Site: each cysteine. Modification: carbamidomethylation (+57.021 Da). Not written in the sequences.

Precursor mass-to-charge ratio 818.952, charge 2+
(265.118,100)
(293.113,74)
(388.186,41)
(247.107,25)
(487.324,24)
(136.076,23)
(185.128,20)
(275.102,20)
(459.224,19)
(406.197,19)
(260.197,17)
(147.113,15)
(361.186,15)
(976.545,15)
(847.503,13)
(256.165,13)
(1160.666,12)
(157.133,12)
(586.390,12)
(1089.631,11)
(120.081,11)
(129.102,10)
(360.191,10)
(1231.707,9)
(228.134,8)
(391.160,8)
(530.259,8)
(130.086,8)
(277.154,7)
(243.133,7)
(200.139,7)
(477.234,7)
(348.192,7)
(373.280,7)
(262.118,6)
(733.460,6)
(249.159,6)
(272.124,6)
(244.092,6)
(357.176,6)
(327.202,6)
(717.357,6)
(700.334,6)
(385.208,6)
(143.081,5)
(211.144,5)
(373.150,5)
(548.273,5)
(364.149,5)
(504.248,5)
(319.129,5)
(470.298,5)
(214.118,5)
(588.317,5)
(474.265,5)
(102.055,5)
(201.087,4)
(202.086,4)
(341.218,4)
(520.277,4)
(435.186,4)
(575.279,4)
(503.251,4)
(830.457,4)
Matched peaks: 265.118 a2, 293.113 b2, 388.186 b3-H2O, 487.324 y4, 136.076 immonium Y, 185.128 int. LA, 275.102 b2-H2O, 459.224 b4-H2O, 406.197 b3, 260.197 y2, 147.113 y1, 361.186 int. NFV, 976.545 y8, 847.503 y7, 256.165 int. LAA, 1160.666 y10, 157.133 int. LA-CO, 586.390 y5, 1089.631 y9, 120.081 immonium F, 129.102 y1-H2O, 1231.707 y11, 228.134 int. NI, 391.160 int. ENF, 530.259 b5-H2O, 130.086 y1-NH3, 277.154 int. YL, 243.133 int. LE, 200.139 int. NI-CO, 477.234 b4, 348.192 int. YLA, 373.280 y3, 262.118 int. NF, 733.460 y6, 249.159 int. YL-CO, 244.092 int. EN, 357.176 int. LEN, 327.202 int. VNI, 385.208 int. AALE, 143.081 int. AA, 373.150 int. ENF-H2O, 548.273 b5, 504.248 int. LENF, 470.298 y4-NH3, 214.118 int. VN, 102.055 a1, 341.218 int. NIL, 520.277 a5
Sequences that fit: {"EYLAALENFVNILK": "99%"}
Mods: none
Matched intensity: 87%
Bonds covered: 12 of 13
Residues whose order the peaks leave open: E1-Y2

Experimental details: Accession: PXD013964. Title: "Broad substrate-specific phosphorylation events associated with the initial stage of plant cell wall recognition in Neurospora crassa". Biological source: Neurospora crassa. Conditions of this sample: strain: FGSC 2489; genotype: wild type; medium: Vogel's salts, pre-grown on 2% sucrose; treatment: glucomannodextrins; dose: 2 mM; time: 2 minute. Digestion was done with trypsin. The spectra were recorded on Q Exactive.